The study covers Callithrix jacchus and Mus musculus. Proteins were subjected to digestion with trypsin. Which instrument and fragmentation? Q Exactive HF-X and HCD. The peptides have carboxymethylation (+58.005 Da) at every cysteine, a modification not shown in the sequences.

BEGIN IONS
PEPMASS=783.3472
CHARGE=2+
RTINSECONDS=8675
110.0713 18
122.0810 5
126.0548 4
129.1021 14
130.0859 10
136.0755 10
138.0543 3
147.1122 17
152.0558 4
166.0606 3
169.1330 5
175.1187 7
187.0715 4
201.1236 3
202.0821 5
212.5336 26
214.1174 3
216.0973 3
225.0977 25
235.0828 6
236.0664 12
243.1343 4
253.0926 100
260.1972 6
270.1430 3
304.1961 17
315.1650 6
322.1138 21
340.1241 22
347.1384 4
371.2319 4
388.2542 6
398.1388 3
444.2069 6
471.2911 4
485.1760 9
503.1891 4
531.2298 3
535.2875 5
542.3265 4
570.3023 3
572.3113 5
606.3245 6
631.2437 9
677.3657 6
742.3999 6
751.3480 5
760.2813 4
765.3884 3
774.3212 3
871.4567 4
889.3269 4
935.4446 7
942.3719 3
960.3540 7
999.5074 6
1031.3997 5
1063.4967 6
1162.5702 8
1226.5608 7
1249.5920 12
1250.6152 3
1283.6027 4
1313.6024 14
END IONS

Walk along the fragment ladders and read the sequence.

Taking the precursor at m/z 783.3472 with its charge of 2+, we get a neutral mass of 1564.680 Da.

y series, read from the C-terminus, beginning at water plus a proton (19.018):
y1 147.1122: +128.0944 = K
y2 260.1972: +113.0850 = L/I
y3 388.2542: +128.0570 = Q
y4 535.2875: +147.0333 = M(+15.99)
y5 606.3245: +71.0370 = A
y6 677.3657: +71.0412 = A
y8 935.4446: +258.0789 = a gap (could be C(+58.01) + P, or E + E, in either order)
y9 1063.4967: +128.0521 = Q
y10 1226.5608: +163.0641 = Y
y11 1313.6024: +87.0416 = S
Between the last y ion and the whole peptide (MH+): 252.08 = a gap (could be D + H, in either order)

Series: b; read from: N-terminus; start: a proton (1.007):
b2 253.0926: +252.0853 = a gap (could be D + H, in either order)
b3 340.1241: +87.0315 = S
b4 503.1891: +163.0650 = Y
b5 631.2437: +128.0546 = Q
b6 760.2813: +129.0376 = E
b7 889.3269: +129.0456 = E
b8 960.3540: +71.0271 = A
b9 1031.3997: +71.0457 = A

Combined: [gap 252.0853]SYQEEAAM[Oxidation]QLK. These steps give only the mass of each gap. Mass does not tell L from I, so L stands for either.

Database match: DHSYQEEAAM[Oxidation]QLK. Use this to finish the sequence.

252.0853: DH, 252.086 by calculation
Total: 1564.683 Da calculated, 1564.680 Da from the precursor.

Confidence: very strong
Matched peaks: 110.0713 = imm(H); 129.1021 = y1-H2O; 130.0859 = y1-NH3; 136.0755 = imm(Y); 147.1122 = y1; 225.0977 = a2; 235.0828 = b2-H2O; 253.0926 = b2; 260.1972 = y2; 322.1138 = b3-H2O; 340.1241 = b3; 347.1384 = internal AM[Oxidation]Q; 371.2319 = y3-NH3; 388.2542 = y3; 471.2911 = y4-CH4SO; 485.1760 = b4-H2O; 503.1891 = b4; 535.2875 = y4; 542.3265 = y5-CH4SO; 606.3245 = y5; 631.2437 = b5; 677.3657 = y6; 742.3999 = y7-CH4SO; 751.3480 = precursor-CH4SO^2; 760.2813 = b6; 889.3269 = b7; 935.4446 = y8; 960.3540 = b8; 999.5074 = y9-CH4SO; 1031.3997 = b9; 1063.4967 = y9; 1162.5702 = y10-CH4SO; 1226.5608 = y10; 1249.5920 = y11-CH4SO; 1313.6024 = y11